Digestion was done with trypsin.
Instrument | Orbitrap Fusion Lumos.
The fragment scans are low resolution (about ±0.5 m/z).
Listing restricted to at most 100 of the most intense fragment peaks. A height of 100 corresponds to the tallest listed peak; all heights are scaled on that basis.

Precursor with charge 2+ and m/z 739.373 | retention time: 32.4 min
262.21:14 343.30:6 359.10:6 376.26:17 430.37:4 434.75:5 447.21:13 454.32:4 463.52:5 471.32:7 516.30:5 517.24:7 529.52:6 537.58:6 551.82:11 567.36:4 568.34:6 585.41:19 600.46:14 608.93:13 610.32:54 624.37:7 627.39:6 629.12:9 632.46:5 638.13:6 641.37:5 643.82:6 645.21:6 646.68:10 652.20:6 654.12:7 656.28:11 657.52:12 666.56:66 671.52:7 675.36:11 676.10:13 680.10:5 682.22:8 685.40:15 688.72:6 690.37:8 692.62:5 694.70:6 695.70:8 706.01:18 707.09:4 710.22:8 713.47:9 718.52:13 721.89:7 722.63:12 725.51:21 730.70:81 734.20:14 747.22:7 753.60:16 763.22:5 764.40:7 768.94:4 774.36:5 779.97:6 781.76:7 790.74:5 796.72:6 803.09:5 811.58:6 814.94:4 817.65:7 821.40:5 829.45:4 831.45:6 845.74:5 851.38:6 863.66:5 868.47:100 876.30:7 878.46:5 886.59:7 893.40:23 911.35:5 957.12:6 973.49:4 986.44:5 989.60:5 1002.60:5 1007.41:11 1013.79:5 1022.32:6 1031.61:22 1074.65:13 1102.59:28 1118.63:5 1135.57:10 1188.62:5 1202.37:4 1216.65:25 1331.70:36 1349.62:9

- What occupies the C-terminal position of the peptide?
  Lysine, symbol K.

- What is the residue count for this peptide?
  13 residues in total.

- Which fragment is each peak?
  - b8, 868.47
- p-H2O++, 730.70
- b12++, 666.56
- y5, 610.32
- b12, 1331.70
- b10, 1102.59
- b11, 1216.65
- y8, 893.40
- b9, 1031.61
- y6 or a7, 725.51
- b5, 585.41
- y3, 376.26
- b7, 753.60
- y2, 262.21
- b11++, 608.93
- y4 or y8++, 447.21
- a10, 1074.65
- y9, 1007.41
- b10++, 551.82
- y10, 1135.57
- y11++, 646.68
- b4, 471.32
- b3, 343.30
- y10-NH3, 1118.63
- b4-NH3, 454.32
- b5-H2O, 567.36

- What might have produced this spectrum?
  SVRKNPADYANDK
Probability correct: 99%

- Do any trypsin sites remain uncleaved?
  The missed-cleavage count is 2, with no cut after R3 and K4.

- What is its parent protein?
  Cytochrome b-c1 complex subunit 8 (UQCRQ, A0A6J0TXB8), residues 70 to 82.

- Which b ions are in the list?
  b3, b4, b5, b7, b8, b9, b10, b11 and b12.